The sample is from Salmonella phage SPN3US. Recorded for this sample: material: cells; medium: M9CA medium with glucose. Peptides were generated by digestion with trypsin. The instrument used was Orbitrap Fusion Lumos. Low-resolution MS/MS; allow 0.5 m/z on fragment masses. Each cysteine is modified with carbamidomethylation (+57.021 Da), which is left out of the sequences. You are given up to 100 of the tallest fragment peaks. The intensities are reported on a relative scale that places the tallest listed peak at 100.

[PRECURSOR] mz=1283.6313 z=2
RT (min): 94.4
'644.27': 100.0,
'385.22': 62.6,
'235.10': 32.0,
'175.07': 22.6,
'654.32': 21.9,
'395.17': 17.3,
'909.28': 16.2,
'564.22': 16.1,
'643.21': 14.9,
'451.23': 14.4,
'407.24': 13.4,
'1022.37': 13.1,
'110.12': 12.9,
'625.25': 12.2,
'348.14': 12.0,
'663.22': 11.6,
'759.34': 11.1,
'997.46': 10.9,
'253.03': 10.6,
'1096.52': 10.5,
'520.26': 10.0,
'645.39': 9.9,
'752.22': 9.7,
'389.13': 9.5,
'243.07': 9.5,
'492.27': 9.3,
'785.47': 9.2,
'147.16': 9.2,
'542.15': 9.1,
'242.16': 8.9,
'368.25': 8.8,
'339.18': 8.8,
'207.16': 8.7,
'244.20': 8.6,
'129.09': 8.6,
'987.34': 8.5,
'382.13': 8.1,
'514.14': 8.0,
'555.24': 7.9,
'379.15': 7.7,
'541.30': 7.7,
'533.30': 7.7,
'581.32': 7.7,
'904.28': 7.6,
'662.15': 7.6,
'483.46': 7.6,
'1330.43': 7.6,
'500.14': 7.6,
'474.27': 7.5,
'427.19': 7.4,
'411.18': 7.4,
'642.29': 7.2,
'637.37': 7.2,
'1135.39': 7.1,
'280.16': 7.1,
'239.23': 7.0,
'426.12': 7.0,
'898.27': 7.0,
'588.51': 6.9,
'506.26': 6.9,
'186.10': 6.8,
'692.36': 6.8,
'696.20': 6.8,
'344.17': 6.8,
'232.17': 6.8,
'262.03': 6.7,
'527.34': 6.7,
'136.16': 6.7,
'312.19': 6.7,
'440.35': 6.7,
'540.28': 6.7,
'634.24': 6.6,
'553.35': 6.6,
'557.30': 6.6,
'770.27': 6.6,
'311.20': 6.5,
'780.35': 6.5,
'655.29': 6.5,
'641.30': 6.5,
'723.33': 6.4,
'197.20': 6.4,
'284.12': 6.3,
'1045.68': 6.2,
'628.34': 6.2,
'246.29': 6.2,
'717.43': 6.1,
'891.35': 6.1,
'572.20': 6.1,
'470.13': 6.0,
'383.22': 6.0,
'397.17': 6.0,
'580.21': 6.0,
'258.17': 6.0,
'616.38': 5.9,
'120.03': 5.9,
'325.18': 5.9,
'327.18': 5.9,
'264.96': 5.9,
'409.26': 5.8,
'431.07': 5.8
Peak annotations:
| m/z | ion |
|---|---|
| 110.12 | immonium H |
| 120.03 | immonium F |
| 175.07 | y1 |
| 262.03 | b3-H2O |
| 280.16 | b3 |
| 327.18 | y3-H2O |
| 395.17 | b4 |
| 514.14 | a5 |
| 542.15 | b5 |
| 625.25 | b6-H2O |
| 643.21 | b6 |
| 644.27 | y6 |
| 645.39 | y6 isotope |
| 752.22 | a7 |
| 759.34 | y7 |
| 780.35 | b7 |
| 891.35 | b8-H2O |
| 909.28 | b8 |
| 987.34 | y9 |
| 1022.37 | b9 |
| 1135.39 | b10 |
Proposed peptide: AAHDFTHELLTTLEIDDPAMVAR
Est. probability: 0.98
Mods: none; Elemental formula: C112H176N30O37S; Calculated mass: 2565.2533 Da; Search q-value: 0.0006